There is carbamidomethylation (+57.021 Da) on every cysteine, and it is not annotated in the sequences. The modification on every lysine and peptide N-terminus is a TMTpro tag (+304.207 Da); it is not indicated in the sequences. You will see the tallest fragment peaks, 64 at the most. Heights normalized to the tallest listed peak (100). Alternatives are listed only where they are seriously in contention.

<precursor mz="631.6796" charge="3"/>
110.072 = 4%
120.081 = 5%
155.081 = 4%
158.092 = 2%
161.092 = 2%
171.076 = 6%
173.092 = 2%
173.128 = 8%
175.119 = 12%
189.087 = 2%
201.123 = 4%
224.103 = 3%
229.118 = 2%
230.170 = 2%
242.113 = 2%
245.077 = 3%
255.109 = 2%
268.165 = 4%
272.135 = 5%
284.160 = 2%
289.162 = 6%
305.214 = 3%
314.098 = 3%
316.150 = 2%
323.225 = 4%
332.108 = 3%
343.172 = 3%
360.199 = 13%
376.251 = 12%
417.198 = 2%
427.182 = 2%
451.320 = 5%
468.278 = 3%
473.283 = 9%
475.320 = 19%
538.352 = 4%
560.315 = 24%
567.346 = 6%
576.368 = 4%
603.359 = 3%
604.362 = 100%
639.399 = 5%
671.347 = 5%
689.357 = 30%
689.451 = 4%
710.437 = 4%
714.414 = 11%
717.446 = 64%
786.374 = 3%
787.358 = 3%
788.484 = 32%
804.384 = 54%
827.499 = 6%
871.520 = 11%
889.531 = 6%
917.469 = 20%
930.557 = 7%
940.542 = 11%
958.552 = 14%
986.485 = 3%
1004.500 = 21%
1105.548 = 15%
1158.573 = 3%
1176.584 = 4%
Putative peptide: AVELATSLDESLANR - 99%
Mods: only the fixed ones | Elemental formula: C74[13C]7H138N20[15N]2O29 | Monoisotopic mass: 1892.0176 Da | Precursor mass error: -0.3 ppm | Source protein: N-alpha-acetyltransferase 15, NatA auxiliary subunit (NAA15, A0A9F2QY55) | Location: 782-796 | Protein's organism: Python bivittatus | Stretches of unproven order: none
Assignments: 604.362 [b3] | 717.446 [b4] | 804.384 [y7] | 788.484 [b5] | 689.357 [y6] | 560.315 [y5] | 1004.500 [y9] | 917.469 [y8] | 475.320 [b2] | 1105.548 [y10] | 958.552 [b7-H2O] | 360.199 [y3] | 376.251 [b1] | 175.119 [y1] | 871.520 [b6-H2O] | 473.283 [y4] | 173.128 [internal SL-CO] | 171.076 [internal TS-H2O] | 889.531 [b6] | 289.162 [y2] | 671.347 [y6-H2O] | 272.135 [y2-NH3] | 576.368 [a3] | 155.081 [internal AT-H2O] | 689.451 [a4] | 201.123 [internal SL] | 1176.584 [y11] | 1158.573 [y11-H2O] | 245.077 [internal DE] | 343.172 [y3-NH3] | 786.374 [y7-H2O] | 787.358 [y7-NH3] | 305.214 [tag ion] | 314.098 [internal DES-H2O] | 332.108 [internal DES] | 986.485 [y9-H2O] | 158.092 [y1-NH3] | 229.118 [internal VE] | 316.150 [internal SLD] | 189.087 [internal TS] | 173.092 [internal AT] | 161.092 [internal TS-CO] | 417.198 [internal TSLD]

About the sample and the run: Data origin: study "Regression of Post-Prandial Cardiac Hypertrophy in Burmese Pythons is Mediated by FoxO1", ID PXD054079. The origin of the sample is Python bivittatus. The sample: material: heart ventricle tissue; mixed: pooled feeding timepoints (TMT multiplex). For digestion, trypsin was used. Recorded on Q Exactive HF-X. Peaks come from MaxQuant's processed lists, in which most multiply charged fragments are given as 1+.